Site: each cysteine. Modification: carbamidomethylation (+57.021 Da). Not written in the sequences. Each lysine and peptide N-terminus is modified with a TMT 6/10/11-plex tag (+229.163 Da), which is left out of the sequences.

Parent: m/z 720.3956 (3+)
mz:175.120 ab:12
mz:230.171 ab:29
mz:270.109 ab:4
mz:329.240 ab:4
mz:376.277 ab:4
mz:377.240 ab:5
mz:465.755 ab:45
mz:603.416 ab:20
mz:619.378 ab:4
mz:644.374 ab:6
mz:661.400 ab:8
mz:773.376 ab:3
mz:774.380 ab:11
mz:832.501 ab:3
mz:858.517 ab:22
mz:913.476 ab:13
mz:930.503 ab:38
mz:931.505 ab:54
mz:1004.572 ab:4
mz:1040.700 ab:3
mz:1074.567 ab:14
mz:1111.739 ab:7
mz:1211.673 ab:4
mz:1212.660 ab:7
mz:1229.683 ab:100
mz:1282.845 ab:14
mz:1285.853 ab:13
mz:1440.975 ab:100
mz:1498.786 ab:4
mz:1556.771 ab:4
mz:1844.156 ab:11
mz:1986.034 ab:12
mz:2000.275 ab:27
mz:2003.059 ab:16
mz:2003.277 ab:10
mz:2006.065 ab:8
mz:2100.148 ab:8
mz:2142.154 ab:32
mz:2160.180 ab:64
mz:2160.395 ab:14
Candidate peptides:
1. FQRPGDPQSAQDKAR (90%)
Molecular formula: C87[13C]8H153N27[15N]2O28 | Monoisotopic mass: 2158.1649 Da | Mass error: +0.0 ppm | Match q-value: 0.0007 | Protein match: Splicing factor 1 (SF1, Q15637) | Position in protein: 294-308 | Species: Homo sapiens
Fragment matches:
175.120,y1
603.416,y3
1004.572,y7
1229.683,y9
1498.786,y12
377.240,b1
661.400,b3
930.503,b6
465.755,b6++
1556.771,b12
1211.673,y9-H2O
1212.660,y9-NH3
644.374,b3-NH3
913.476,b6-NH3
270.109,internal PGD
230.171,cleaved tag

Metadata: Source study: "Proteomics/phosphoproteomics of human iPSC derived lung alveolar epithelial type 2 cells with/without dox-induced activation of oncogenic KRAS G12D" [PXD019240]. The material is from Homo sapiens. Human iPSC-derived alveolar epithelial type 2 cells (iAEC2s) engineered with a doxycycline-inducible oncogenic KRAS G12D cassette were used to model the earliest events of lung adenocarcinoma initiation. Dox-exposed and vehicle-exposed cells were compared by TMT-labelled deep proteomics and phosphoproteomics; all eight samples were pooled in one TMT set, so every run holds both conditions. Sample conditions: strain: iPSC line with NKX2-1 GFP and SFTPC tdTomato reporters; material: iPSC-derived alveolar epithelial type 2 cells; genotype: doxycycline-inducible KRAS G12D in AAVS1; extract: whole proteome; tmt mix: doxycycline vs vehicle. enzyme=trypsin. MS instrument: Q Exactive HF-X. Multiply charged fragments may be listed at their singly charged m/z, since the data were charge-deconvoluted.